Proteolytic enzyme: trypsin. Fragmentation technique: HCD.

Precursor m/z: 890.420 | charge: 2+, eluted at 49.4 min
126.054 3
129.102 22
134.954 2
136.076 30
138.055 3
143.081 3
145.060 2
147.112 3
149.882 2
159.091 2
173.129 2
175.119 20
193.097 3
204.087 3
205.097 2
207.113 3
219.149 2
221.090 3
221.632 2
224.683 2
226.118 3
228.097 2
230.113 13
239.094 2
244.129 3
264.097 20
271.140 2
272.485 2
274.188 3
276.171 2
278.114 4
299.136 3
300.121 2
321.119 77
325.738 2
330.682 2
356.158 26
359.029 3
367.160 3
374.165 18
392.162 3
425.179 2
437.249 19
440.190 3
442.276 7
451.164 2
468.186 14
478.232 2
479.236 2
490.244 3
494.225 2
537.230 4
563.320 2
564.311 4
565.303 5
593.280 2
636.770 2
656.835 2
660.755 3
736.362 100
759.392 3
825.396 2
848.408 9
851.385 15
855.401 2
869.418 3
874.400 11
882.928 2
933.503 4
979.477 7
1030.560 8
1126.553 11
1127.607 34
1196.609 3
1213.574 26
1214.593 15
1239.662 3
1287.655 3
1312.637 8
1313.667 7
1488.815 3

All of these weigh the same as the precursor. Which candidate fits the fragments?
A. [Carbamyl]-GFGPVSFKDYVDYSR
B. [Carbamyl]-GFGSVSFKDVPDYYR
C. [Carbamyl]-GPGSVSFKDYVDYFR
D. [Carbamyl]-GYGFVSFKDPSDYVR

Answer: D
The b and y ions that match come to 1 for A, 2 for B, 1 for C and 14 for D.

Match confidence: 99%
Peak assignments: 175.119 is y1 +R, 274.188 is y2 +V, 437.249 is y3 +Y, 736.362 is y6 +PSD, 851.385 is y7 +D, 979.477 is y8 +K, 490.244 is y8++, 1126.553 is y9 +F, 1213.574 is y10 +S, 1312.637 is y11 +V, 656.835 is y11++, 264.097 is b2 +[Carbamyl]-GY, 321.119 is b3 +G, 468.186 is b4 +F, 440.190 is a4, 193.097 is internal-YG-CO, 205.097 is internal-GF, 221.090 is internal-YG, 244.129 is internal-KD, 276.171 is internal-FK, 300.121 is internal-DPS, 478.232 is internal-SFKD, 136.076 is immonium Y